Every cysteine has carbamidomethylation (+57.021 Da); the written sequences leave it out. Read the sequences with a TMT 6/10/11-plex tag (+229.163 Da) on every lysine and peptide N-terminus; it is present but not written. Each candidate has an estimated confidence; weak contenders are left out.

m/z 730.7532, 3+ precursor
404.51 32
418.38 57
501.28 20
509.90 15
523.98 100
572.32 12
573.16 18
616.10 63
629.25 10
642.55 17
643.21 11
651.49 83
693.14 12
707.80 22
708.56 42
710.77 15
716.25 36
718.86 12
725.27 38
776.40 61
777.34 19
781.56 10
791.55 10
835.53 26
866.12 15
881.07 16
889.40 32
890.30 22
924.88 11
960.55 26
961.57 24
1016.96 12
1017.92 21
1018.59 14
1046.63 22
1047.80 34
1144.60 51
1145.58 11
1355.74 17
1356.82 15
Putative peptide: KFTPNPSAIFQASAPR (99%)
Formula: C95[13C]8H162N24[15N]2O26
Mass error: +0.7 ppm
Intensity explained: 70%
Bond coverage: 10 of 15
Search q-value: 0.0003
Precursor neutral mass: 2189.238 Da
Order taken from the database: K1-T3, P4-N5, A14-R16
Ion assignments: 418.38 (b3++), 501.28 (y5+), 523.98 (b5++), 572.32 (b6++), 573.16 (y11++), 616.10 (b7++), 629.25 (y6+), 642.55 (b8-H2O++), 651.49 (b8++), 707.80 (b9++), 776.40 (y7+), 777.34 (y7+ isotope), 781.56 (b10++), 835.53 (b3+), 881.07 (b12++), 889.40 (y8+), 890.30 (y8+ isotope), 924.88 (b13++), 960.55 (y9+), 1018.59 (a5+), 1046.63 (b5+), 1144.60 (y11+), 1145.58 (y11+ isotope), 1355.74 (y13+), 1356.82 (y13+ isotope)

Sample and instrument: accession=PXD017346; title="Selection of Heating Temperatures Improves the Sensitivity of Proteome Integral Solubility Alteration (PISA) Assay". The sample comes from Homo sapiens. Recorded for this sample: material: cell line lysate. Enzyme: trypsin. The peptide ions were fragmented by CID; the mass spectrometer was Orbitrap Fusion. Fragment m/z values are accurate only to about 0.5.